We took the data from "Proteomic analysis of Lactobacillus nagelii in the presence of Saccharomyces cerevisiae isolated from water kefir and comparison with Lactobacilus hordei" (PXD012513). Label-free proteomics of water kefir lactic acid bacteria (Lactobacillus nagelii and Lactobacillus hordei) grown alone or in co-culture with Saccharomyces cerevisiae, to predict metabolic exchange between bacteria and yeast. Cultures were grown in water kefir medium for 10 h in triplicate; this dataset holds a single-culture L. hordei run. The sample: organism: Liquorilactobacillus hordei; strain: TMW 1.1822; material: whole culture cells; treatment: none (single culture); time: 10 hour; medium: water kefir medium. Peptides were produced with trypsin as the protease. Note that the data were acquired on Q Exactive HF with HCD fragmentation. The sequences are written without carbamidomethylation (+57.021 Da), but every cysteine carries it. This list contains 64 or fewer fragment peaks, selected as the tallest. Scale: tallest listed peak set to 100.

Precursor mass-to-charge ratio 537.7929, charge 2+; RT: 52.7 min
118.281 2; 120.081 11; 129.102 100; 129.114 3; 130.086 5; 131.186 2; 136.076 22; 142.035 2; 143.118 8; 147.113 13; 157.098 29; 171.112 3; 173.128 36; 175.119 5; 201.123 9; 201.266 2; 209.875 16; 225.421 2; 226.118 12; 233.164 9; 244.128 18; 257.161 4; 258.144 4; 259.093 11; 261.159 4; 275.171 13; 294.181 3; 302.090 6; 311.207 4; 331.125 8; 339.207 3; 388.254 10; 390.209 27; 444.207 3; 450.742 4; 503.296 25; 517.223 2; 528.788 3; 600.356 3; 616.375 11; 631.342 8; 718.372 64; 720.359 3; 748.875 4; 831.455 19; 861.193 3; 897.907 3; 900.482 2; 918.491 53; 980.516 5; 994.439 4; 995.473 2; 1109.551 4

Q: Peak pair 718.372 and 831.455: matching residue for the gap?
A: They sit 113.083 apart, and that matches leucine or isoleucine (L/I) (residue mass 113.084).

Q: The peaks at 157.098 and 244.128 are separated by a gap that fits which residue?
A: The gap amounts to 87.030; the matching residue is serine (S) at residue mass 87.032.

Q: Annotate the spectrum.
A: 147.113 (y1), 275.171 (y2), 388.254 (y3), 631.342 (y5), 718.372 (y6), 831.455 (y7), 918.491 (y8), 157.098 (b2), 244.128 (b3), 130.086 (y1-17), 257.161 (y2-18), 258.144 (y2-17), 900.482 (y8-18), 450.742 (y8-18^2), 226.118 (b3-18), 339.207 (b4-18), 129.102 (a2), 528.788 (prec-18^2), 173.128 (int(SL-28)), 201.123 (int(SL)), 331.125 (int(SNE)), 444.207 (int(LSNE))

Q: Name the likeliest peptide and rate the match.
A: GVSLSNELQK
Assignment confidence: 99%
Further peaks fit a co-eluting peptide: IGSDKEGGSYLLSQR, 3+, precursor 537.28. Ions: 171.112 (b2), 175.119 (y1), 390.209 (y3), 503.296 (y4), 616.375 (y5), 980.516 (y9), 1109.551 (y10)